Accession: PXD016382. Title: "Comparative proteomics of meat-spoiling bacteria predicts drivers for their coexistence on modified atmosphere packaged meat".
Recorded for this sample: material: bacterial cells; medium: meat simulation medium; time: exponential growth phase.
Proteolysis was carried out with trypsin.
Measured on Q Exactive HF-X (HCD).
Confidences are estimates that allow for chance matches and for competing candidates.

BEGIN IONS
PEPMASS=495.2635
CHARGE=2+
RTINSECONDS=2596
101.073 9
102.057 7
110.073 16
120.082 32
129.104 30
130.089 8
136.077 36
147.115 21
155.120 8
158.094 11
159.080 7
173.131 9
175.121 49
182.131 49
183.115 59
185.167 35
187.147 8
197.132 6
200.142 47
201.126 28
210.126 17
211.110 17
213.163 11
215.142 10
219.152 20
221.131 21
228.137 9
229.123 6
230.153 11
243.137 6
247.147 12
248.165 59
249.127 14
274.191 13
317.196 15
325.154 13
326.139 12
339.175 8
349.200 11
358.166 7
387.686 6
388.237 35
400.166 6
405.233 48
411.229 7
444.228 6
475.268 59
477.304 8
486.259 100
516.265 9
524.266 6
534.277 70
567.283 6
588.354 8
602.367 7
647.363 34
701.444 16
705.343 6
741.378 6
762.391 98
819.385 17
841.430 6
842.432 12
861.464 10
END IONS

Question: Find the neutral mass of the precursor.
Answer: 988.512 Da, found by subtracting 1.00728 from the m/z and multiplying the difference by 2.

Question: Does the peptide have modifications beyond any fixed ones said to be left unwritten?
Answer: None to report.

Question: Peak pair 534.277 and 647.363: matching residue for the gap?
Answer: The observed gap, 113.086, agrees with the residue mass of leucine or isoleucine (L/I), 113.084.

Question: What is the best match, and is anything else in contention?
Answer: QVDLEMVR, probability 99%

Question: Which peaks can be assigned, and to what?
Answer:
175.121  y1
274.191  y2
405.233  y3
534.277  y4
647.363  y5
762.391  y6
861.464  y7
228.137  b2
158.094  y1-17
516.265  y4-18
210.126  b2-18
211.110  b2-17
325.154  b3-18
326.139  b3-17
567.283  b5-18
101.073  a1
200.142  a2
486.259  precursor-18^2
201.126  DL-28 internal
215.142  LE-28 internal
229.123  DL internal
243.137  LE internal
358.166  DLE internal
102.057  imm(E)

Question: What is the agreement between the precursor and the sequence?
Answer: Theoretical m/z = 495.2579, thus error = +11.4 ppm.